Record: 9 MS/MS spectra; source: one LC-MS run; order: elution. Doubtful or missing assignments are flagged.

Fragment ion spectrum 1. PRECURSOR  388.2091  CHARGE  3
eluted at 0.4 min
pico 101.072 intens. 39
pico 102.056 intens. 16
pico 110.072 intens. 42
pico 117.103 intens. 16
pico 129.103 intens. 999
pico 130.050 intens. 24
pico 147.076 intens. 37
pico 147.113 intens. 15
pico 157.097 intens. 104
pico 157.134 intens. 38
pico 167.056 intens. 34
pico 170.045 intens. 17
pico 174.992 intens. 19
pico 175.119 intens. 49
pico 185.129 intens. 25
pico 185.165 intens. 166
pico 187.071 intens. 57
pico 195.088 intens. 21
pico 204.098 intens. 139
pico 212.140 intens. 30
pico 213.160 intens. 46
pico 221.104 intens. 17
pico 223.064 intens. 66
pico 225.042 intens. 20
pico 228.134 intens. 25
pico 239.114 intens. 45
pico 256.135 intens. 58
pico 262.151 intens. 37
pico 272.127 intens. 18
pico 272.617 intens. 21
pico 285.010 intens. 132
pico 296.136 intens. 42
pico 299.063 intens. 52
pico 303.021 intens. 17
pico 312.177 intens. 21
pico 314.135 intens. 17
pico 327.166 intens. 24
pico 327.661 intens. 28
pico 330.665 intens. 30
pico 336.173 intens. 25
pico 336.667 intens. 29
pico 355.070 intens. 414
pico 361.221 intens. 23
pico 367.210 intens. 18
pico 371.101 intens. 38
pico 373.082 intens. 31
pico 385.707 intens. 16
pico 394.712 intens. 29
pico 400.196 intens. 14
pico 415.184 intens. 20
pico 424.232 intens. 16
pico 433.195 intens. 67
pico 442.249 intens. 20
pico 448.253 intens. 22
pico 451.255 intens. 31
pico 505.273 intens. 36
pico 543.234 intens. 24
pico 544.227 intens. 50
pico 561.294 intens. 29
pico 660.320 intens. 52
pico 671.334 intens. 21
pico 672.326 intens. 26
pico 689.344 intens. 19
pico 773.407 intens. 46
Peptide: KRQDEGSVSR as its M+1 isotope, 0.65
Peak labels:
- immonium Q, 101.072
- immonium E, 102.056
- y1, 175.119
- b4-NH3²⁺, 256.135
- y2, 262.151
- y3, 361.221
- y4, 448.253
- y5, 505.273

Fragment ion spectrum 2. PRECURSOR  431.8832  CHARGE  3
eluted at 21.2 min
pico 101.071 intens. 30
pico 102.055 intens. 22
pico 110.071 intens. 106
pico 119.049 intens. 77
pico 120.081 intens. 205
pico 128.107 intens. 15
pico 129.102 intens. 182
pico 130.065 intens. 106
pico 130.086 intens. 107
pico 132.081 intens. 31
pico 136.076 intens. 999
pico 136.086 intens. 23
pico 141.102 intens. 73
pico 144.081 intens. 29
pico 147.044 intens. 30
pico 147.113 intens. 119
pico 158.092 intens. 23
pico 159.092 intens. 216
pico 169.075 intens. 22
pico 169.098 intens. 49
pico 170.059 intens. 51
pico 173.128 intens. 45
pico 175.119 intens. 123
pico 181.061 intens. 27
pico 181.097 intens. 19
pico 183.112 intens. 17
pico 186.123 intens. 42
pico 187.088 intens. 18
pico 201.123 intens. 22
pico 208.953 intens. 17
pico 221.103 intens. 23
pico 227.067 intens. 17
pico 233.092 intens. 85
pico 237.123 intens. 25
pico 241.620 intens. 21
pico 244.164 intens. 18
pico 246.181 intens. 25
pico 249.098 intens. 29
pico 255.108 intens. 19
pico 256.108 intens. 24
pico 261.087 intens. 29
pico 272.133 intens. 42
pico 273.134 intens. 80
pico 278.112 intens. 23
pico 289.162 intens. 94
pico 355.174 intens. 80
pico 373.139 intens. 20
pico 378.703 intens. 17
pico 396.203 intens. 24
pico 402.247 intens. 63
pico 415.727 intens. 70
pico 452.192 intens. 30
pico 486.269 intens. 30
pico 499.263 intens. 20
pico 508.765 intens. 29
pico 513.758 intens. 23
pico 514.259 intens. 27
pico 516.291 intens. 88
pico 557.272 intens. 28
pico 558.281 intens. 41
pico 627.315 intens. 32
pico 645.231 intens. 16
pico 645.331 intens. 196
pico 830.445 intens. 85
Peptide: YNWK[+57.0215]ENLNR, 0.75
Peak labels:
- immonium E, 102.055
- immonium Y, 136.076
- y1-NH3, 158.092
- immonium W, 159.092
- y1, 175.119
- b2-NH3, 261.087
- y2-NH3, 272.133
- b2, 278.112
- y2, 289.162
- y3, 402.247
- y6²⁺, 415.727
- y4-NH3, 499.263
- y7²⁺, 508.765
- y4, 516.291
- y8-NH3²⁺, 557.272
- y5-H2O, 627.315
- y5, 645.331
- y6, 830.445

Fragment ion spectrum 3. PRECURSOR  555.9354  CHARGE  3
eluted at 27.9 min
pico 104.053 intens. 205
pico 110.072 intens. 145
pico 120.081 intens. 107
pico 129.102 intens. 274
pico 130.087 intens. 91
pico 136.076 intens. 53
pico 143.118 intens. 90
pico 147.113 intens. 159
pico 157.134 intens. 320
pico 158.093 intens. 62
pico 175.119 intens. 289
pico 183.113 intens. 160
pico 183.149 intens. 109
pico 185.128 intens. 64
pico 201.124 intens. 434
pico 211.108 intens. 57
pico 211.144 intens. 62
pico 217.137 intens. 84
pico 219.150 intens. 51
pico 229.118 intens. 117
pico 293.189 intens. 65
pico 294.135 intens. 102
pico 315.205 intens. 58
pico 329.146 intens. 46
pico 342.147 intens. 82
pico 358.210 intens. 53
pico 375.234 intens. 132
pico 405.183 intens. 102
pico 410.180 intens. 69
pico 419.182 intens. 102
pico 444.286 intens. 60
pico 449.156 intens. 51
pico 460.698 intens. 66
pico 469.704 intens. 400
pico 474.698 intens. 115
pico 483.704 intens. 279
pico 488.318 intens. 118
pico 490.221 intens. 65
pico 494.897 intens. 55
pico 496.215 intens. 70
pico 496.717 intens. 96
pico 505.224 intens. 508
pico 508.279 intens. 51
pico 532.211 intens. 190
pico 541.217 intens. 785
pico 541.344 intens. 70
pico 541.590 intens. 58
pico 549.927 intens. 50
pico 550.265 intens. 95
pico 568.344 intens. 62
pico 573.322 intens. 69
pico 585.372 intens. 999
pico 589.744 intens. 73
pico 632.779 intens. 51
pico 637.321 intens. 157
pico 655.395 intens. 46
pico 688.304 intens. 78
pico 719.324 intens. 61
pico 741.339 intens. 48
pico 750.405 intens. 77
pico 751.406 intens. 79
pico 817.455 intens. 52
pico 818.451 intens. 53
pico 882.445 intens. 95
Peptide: not identified

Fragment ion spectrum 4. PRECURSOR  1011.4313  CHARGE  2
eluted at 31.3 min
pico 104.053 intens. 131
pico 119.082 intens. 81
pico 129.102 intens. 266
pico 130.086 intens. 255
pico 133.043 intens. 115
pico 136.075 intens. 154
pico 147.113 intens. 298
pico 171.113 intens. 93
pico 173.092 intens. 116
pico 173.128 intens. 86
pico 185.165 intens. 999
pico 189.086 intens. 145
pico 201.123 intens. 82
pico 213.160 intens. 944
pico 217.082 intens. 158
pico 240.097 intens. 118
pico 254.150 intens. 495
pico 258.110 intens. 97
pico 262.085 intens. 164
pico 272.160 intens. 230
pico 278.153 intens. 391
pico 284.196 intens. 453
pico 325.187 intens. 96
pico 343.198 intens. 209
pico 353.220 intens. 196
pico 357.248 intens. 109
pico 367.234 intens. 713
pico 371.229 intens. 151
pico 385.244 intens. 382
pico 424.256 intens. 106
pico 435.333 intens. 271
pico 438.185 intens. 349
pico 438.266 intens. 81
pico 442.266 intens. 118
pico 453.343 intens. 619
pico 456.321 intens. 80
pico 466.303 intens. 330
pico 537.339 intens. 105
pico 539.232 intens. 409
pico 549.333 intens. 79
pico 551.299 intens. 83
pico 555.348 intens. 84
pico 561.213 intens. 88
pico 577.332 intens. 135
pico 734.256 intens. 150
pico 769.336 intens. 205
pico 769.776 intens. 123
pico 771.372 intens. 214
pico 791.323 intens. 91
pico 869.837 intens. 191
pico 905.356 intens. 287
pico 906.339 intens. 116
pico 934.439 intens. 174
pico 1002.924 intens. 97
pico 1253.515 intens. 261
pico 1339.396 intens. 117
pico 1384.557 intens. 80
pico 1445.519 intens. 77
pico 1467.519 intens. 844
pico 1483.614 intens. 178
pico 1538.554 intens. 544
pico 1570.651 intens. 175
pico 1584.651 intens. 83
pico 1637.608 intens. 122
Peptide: IVATVAPC[+57.0215]C[+57.0215]SGDMVTC[+57.0215]MK and a sodium ion in place of a proton (+21.982 Da), position not fixed by the fragments, 0.90
Peak labels:
- immonium M, 104.053
- y1-H2O, 129.102
- y1-NH3, 130.086
- immonium C(cam), 133.043
- y1, 147.113
- int. VA, 171.113
- int. AT, 173.092
- int. TV-CO, 173.128
- a2, 185.165
- int. TV, 201.123
- b2, 213.160
- int. VAT-H2O, 254.150
- int. TC[+57.0215], 262.085
- int. VAT, 272.160
- y2, 278.153
- b3, 284.196
- int. ATVA, 343.198
- a4, 357.248
- b4-H2O, 367.234
- int. VATV, 371.229
- b4, 385.244
- y3, 438.185
- b5-H2O, 466.303
- b6-H2O, 537.339
- y4, 539.232
- b6, 555.348
- y12²⁺, 734.256
- y6, 769.336
- y13²⁺, 769.776
- y15²⁺, 869.837
- y16²⁺, 905.356
- y7, 906.339
- parent-NH3²⁺, 1002.924
- b12, 1253.515
- b13, 1384.557
- y12, 1467.519
- b14, 1483.614
- y13, 1538.554
- b15, 1584.651
- y14, 1637.608

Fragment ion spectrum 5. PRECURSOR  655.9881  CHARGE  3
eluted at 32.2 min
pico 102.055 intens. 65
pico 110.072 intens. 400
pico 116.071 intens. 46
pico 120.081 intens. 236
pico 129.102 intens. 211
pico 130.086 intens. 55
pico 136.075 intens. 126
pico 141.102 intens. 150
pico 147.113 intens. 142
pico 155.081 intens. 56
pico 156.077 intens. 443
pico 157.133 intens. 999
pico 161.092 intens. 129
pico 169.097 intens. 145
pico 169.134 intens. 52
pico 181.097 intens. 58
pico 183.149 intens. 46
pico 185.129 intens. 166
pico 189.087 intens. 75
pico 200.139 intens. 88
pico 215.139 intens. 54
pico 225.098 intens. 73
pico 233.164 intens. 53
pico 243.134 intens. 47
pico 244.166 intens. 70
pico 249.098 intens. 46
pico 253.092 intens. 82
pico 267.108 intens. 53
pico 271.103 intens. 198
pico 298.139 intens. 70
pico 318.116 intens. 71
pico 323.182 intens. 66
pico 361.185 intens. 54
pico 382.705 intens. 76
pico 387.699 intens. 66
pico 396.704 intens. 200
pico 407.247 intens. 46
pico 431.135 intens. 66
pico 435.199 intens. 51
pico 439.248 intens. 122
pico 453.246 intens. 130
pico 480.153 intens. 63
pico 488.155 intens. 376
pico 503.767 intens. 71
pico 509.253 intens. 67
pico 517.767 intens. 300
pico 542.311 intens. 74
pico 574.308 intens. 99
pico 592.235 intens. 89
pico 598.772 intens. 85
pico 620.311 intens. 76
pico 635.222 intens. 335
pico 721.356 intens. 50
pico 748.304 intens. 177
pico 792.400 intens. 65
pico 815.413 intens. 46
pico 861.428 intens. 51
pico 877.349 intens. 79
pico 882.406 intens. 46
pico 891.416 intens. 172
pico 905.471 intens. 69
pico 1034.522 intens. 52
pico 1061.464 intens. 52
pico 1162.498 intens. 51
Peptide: AIPAEHK[+57.0215]TALELFGC[+57.0215]DH, 0.40; AIPAEH[+57.0215]KTALELFGC[+57.0215]DH, 0.30
The peaks do not settle the modification site.
Peak labels (best match):
- immonium E, 102.055
- immonium H, 110.072
- immonium F, 120.081
- int. PA-CO, 141.102
- y1, 156.077
- a2, 157.133
- int. PA, 169.097
- b2, 185.129
- int. LE-CO, 215.139
- int. LE, 243.134
- int. EH-H2O, 249.098
- y2-H2O, 253.092
- int. EH, 267.108
- y2, 271.103
- int. PAE, 298.139
- y5²⁺, 318.116
- int. HK[+57.0215], 323.182
- y3, 431.135
- int. PAEH, 435.199
- b8²⁺, 453.246
- int. FGC[+57.0215]D, 480.153
- y4, 488.155
- int. PAEHK[+57.0215], 620.311
- y5, 635.222
- y6, 748.304
- y7, 877.349
- y15-H2O²⁺, 882.406
- y15²⁺, 891.416
- b8, 905.471
- y9, 1061.464

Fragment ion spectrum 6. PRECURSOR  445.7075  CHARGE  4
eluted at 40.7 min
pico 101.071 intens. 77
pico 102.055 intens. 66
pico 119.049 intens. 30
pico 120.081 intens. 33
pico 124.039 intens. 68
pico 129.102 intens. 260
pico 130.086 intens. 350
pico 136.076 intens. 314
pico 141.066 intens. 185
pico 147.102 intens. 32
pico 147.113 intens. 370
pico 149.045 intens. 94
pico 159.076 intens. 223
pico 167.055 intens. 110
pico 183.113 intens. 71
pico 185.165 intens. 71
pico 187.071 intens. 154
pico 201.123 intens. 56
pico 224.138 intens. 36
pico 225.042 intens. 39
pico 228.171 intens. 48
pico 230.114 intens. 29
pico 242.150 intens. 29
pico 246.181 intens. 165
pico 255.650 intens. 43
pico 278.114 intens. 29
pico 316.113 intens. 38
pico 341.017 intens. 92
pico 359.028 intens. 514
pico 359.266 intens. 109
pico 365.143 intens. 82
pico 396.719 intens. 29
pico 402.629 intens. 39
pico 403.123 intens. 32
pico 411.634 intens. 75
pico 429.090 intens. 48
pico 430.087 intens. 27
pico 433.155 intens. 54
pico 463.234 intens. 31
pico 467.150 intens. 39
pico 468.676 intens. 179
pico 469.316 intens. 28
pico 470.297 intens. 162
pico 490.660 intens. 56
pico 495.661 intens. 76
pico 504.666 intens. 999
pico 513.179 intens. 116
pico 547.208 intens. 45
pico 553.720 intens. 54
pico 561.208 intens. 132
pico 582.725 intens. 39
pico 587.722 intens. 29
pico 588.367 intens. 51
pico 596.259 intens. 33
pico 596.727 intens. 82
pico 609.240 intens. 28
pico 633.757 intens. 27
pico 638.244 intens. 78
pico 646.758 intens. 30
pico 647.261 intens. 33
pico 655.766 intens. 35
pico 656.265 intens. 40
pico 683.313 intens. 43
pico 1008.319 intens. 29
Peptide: GEEVYNYDIATQLVK with a calcium ion in place of two protons (+37.947 Da); the site is not settled, 0.90
Peak labels:
- immonium Q, 101.071
- immonium E, 102.055
- y1-H2O, 129.102
- y1-NH3, 130.086
- immonium Y, 136.076
- y1, 147.113
- a2, 159.076
- b2, 187.071
- y2-H2O, 228.171
- y2, 246.181
- b3, 316.113
- y3, 359.266
- y8²⁺, 463.234
- y4-NH3, 470.297
- y5, 588.367
- y11²⁺, 683.313
- b8, 1008.319

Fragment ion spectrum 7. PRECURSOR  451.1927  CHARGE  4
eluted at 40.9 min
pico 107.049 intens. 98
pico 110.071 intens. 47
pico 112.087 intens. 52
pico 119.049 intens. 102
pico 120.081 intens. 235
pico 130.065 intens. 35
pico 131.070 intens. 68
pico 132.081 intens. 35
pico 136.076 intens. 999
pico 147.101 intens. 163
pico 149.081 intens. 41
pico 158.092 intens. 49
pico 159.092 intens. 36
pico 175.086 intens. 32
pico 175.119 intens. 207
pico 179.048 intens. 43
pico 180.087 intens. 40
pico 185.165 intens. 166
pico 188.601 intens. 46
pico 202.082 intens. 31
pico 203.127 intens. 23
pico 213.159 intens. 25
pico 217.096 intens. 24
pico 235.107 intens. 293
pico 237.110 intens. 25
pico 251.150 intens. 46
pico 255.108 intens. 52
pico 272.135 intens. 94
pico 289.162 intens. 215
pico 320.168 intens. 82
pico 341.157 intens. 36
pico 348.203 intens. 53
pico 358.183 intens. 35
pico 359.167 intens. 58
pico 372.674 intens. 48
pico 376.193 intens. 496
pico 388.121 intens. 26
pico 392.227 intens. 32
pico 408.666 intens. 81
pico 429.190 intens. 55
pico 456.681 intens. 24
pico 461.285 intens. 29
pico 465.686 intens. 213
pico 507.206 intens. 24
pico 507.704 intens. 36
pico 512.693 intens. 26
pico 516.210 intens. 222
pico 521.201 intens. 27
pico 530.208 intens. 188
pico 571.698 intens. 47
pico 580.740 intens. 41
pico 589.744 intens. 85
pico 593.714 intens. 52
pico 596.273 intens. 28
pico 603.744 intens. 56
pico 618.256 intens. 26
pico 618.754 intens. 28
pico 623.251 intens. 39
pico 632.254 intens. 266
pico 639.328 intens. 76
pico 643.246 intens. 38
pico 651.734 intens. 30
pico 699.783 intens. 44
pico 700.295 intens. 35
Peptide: LVTWYDNEFGYSNR, carrying a calcium ion in place of two protons (+37.947 Da) at an undetermined site, 0.40
Peak labels:
- immonium R-NH3, 112.087
- immonium F, 120.081
- immonium Y, 136.076
- y1-NH3, 158.092
- immonium W, 159.092
- y1, 175.119
- y3-NH3²⁺, 180.087
- a2, 185.165
- y3²⁺, 188.601
- int. SN, 202.082
- b2, 213.159
- y2-NH3, 272.135
- y2, 289.162
- y3-H2O, 358.183
- y3-NH3, 359.167
- y3, 376.193
- y5, 596.273
- y10²⁺, 651.734

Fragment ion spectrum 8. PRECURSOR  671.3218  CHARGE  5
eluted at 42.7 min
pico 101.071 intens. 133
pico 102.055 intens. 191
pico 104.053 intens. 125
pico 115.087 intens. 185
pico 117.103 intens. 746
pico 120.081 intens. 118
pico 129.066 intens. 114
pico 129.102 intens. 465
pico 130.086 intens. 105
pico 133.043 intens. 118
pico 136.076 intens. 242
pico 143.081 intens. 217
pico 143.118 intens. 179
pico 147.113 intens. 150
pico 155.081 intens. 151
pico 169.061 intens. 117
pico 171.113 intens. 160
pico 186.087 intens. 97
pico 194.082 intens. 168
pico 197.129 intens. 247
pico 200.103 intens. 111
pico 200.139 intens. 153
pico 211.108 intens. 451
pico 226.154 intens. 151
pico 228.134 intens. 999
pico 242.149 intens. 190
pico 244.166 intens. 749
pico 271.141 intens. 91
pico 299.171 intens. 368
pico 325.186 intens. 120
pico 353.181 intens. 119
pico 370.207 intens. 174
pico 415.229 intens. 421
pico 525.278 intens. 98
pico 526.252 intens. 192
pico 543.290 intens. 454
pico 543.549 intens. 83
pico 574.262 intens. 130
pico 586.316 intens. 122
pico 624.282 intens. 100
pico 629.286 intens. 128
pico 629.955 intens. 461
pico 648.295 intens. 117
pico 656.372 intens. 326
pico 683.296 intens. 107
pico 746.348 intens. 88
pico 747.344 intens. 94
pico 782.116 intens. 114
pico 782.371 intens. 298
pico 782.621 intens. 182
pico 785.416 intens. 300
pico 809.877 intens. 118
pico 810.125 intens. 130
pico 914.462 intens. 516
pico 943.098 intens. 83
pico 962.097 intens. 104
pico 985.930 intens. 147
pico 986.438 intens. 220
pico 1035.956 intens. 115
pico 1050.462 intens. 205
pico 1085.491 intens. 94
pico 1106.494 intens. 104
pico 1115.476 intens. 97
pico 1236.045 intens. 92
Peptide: VQAAVGPMTESLGQGQGQAAKDYIEELQGNPK and a calcium ion in place of two protons (+37.947 Da), position not fixed by the fragments, 0.40
Peak labels:
- immonium Q, 101.071
- immonium E, 102.055
- immonium M, 104.053
- int. AA-CO, 115.087
- y1-H2O, 129.102
- y1-NH3, 130.086
- immonium Y, 136.076
- int. AA, 143.081
- int. AV-CO, 143.118
- y1, 147.113
- int. GP, 155.081
- int. AV, 171.113
- int. GQ, 186.087
- int. QA, 200.103
- a2, 200.139
- b2-NH3, 211.108
- y2-H2O, 226.154
- b2, 228.134
- int. LQ, 242.149
- y2, 244.166
- int. QAA, 271.141
- b3, 299.171
- int. AVGP, 325.186
- b4-NH3, 353.181
- b4, 370.207
- y4, 415.229
- y5, 543.290
- y6, 656.372
- y7, 785.416
- y8, 914.462
- y26³⁺, 943.098

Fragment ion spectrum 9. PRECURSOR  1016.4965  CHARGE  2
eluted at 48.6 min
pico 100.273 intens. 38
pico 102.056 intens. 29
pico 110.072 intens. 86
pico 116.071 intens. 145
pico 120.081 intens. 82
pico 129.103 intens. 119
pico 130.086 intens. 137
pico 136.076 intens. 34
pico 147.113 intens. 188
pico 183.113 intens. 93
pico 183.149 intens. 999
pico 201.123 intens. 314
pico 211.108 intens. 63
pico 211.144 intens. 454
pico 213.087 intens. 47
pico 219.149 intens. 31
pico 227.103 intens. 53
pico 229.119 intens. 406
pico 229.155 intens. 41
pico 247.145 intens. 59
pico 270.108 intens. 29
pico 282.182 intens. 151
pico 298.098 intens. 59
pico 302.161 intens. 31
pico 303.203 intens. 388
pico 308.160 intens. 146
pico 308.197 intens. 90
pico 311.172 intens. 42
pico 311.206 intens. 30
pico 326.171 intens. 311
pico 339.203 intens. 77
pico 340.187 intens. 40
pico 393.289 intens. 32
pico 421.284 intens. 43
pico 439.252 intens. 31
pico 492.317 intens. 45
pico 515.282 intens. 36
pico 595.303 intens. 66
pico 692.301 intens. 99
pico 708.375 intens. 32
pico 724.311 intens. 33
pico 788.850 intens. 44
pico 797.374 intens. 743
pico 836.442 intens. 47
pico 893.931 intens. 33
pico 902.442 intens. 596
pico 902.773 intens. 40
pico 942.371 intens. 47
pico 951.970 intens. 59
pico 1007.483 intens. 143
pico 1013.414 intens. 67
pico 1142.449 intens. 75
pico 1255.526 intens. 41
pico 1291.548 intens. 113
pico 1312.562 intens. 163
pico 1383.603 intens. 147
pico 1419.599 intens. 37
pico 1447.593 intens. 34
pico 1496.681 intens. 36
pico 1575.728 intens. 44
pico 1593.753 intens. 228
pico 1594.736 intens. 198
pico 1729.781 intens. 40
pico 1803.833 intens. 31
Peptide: EVPLPIAGIEAGMC[+57.0215]GPDGVK + a sodium ion in place of a proton (+21.982 Da) (site open), 0.90
Peak labels:
- a1, 102.056
- y1-H2O, 129.103
- y1-NH3, 130.086
- y1, 147.113
- int. PL-CO, 183.149
- a2, 201.123
- b2-H2O, 211.108
- int. PL, 211.144
- b2, 229.119
- y2-NH3, 229.155
- int. PIA, 282.182
- y3, 303.203
- b3-H2O, 308.160
- int. PLP, 308.197
- b3, 326.171
- int. PIAG, 339.203
- int. PLPI, 421.284
- b4, 439.252
- int. PLPIA, 492.317
- y14²⁺, 692.301
- y16-NH3²⁺, 788.850
- y16²⁺, 797.374
- y18-NH3²⁺, 893.931
- y18²⁺, 902.442
- y9, 942.371
- y19²⁺, 951.970
- parent-H2O²⁺, 1007.483
- y10, 1013.414
- y11, 1142.449
- y12, 1255.526
- y13, 1312.562
- y14, 1383.603
- y15, 1496.681
- y16-H2O, 1575.728
- y16, 1593.753
- b17, 1729.781

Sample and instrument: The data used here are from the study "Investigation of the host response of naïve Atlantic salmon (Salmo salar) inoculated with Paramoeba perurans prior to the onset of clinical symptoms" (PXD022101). The sample was prepared from Salmo salar. The sample: material: blood serum. Digest: trypsin. MS2 spectra: HCD, acquired on Q Exactive.